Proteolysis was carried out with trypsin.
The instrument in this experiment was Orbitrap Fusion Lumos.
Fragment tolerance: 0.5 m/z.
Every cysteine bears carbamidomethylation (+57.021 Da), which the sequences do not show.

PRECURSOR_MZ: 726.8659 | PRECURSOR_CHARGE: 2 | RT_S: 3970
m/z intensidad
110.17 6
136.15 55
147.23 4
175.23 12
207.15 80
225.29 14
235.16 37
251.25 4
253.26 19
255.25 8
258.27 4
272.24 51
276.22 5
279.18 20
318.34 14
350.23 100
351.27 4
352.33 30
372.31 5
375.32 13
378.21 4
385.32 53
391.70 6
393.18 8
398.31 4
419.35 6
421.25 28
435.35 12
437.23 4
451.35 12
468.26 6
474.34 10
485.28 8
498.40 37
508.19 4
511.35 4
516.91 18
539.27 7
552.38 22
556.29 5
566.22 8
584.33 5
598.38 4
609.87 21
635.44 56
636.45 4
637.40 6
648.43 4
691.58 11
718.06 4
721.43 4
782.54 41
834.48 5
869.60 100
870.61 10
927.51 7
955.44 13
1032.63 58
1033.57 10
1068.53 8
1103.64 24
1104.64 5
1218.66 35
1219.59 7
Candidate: AYDAYSFHILPR (confidence 99%)
PTMs: none | Elemental formula: C69H97N17O18 | Precursor error: -1.7 ppm | Intensity explained: 81% | Precursor neutral mass: 1451.717 Da | Order not shown by the fragments: none
What each peak is: 175.23 y1, 272.24 y2, 385.32 y3, 498.40 y4, 635.44 y5, 782.54 y6, 869.60 y7, 435.35 y7^2, 1032.63 y8, 516.91 y8^2, 1103.64 y9, 552.38 y9^2, 1218.66 y10, 609.87 y10^2, 691.58 y11^2, 235.16 b2, 350.23 b3, 421.25 b4, 584.33 b5, 955.44 b8, 1068.53 b9, 255.25 y2-NH3, 566.22 b5-H2O, 207.15 a2, 393.18 a4, 556.29 a5, 927.51 a8, 718.06 parent-H2O^2, 110.17 immonium H, 136.15 immonium Y, 351.27 b3 M+1, 636.45 y5 M+1, 870.61 y7 M+1, 1033.57 y8 M+1, 1104.64 y9 M+1, 1219.59 y10 M+1